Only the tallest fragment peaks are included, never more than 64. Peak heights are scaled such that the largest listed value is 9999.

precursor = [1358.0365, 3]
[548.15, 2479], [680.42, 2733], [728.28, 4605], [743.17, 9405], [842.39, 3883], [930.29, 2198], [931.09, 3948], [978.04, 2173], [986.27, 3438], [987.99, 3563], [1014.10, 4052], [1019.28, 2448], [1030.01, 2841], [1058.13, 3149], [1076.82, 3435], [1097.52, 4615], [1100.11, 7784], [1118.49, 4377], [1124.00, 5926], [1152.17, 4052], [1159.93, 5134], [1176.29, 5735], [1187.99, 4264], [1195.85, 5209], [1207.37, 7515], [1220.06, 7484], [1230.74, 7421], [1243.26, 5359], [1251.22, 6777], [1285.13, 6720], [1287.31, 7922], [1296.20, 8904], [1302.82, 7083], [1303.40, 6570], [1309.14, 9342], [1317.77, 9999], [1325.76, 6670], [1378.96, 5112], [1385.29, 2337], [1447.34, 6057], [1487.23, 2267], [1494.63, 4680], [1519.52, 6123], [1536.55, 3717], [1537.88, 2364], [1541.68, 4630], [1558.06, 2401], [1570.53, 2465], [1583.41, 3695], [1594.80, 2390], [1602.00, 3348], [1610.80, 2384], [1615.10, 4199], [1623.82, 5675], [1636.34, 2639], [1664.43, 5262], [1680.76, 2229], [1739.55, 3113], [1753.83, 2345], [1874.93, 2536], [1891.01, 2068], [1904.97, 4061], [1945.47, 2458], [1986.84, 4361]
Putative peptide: DIATFATLISTYEEGFLLIIEPYEIENAAVPNPIM(ox)R selected as M+2
P(correct): 45%
Other possibilities: DIATFATLISTYEEGFLLIIEPYEIEN(deam)AAVPNPIM(ox)R selected as M+1 (15%)
Observed mass: 4071.088 Da (M+2 peak)
What each peak is for the first candidate:
[548.15, 2479] b(5), [680.42, 2733] ?, [728.28, 4605] ?, [743.17, 9405] y(6), [842.39, 3883] y(7), [930.29, 2198] y(16)++, [931.09, 3948] ?, [978.04, 2173] ?, [986.27, 3438] ?, [987.99, 3563] ?, [1014.10, 4052] ?, [1019.28, 2448] ?, [1030.01, 2841] ?, [1058.13, 3149] ?, [1076.82, 3435] ?, [1097.52, 4615] ?, [1100.11, 7784] ?, [1118.49, 4377] ?, [1124.00, 5926] ?, [1152.17, 4052] ?, [1159.93, 5134] ?, [1176.29, 5735] ?, [1187.99, 4264] ?, [1195.85, 5209] ?, [1207.37, 7515] ?, [1220.06, 7484] b(22)++, [1230.74, 7421] ?, [1243.26, 5359] ?, [1251.22, 6777] ?, [1285.13, 6720] ?, [1287.31, 7922] ?, [1296.20, 8904] ?, [1302.82, 7083] ?, [1303.40, 6570] ?, [1309.14, 9342] ?, [1317.77, 9999] ?, [1325.76, 6670] ?, [1378.96, 5112] ?, [1385.29, 2337] ?, [1447.34, 6057] ?, [1487.23, 2267] b(26)++, [1494.63, 4680] ?, [1519.52, 6123] y(26)++, [1536.55, 3717] ?, [1537.88, 2364] b(14)-H2O, [1541.68, 4630] ?, [1558.06, 2401] ?, [1570.53, 2465] b(28)-H2O++, [1583.41, 3695] ?, [1594.80, 2390] b(15)-H2O, [1602.00, 3348] ?, [1610.80, 2384] y(28)-NH3++ or y(28)-H2O++, [1615.10, 4199] b(29)++, [1623.82, 5675] ?, [1636.34, 2639] ?, [1664.43, 5262] b(30)++, [1680.76, 2229] ?, [1739.55, 3113] ?, [1753.83, 2345] ?, [1874.93, 2536] b(34)++, [1891.01, 2068] ?, [1904.97, 4061] ?, [1945.47, 2458] ?, [1986.84, 4361] ?

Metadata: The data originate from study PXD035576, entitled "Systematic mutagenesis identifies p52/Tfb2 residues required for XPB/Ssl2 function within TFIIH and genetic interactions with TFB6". Sample organism: Saccharomyces cerevisiae. Recorded for this sample: material: Rad3-protein A immunoprecipitate (TFIIH) from whole-cell extract; medium: CSM minus leucine; extract: IgG pull-down, TEV elution, trypsin digest. Proteins were cut into peptides with trypsin. Acquisition instrument: Orbitrap Eclipse. Expect fragment mass errors of up to 0.5 m/z.